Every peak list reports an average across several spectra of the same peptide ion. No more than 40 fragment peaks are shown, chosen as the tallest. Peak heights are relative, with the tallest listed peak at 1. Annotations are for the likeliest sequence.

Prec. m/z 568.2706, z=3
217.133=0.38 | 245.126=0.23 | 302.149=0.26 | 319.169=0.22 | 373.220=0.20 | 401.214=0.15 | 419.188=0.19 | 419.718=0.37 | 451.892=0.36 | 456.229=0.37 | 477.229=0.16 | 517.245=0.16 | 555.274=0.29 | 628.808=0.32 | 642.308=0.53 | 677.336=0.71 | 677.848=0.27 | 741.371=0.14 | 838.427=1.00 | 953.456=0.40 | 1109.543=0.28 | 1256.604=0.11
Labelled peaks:
319.169,y3 +GSR
456.229,y4 +H
642.308,y5 +W
741.371,y6 +V
838.427,y7 +P
419.718,y7^2
953.456,y8 +D
477.229,y8^2
1109.543,y10 +GV
555.274,y10^2
1256.604,y11 +F
628.808,y11^2
677.336,y12^2 +P
451.892,y12^3
245.126,y2-NH3
302.149,internal PFG
401.214,internal PFGV
419.188,internal FGVD
677.848,y12^2 isotope
Sequences that fit:
  DAYPFGVDPVWHGSR (99%)
Backbone bonds with an ion: 9 of 14
Residues the ladder does not order: D1-Y3, G6-V7, G13-R15

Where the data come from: Sample organism: Zea mays. Fragmentation = CID.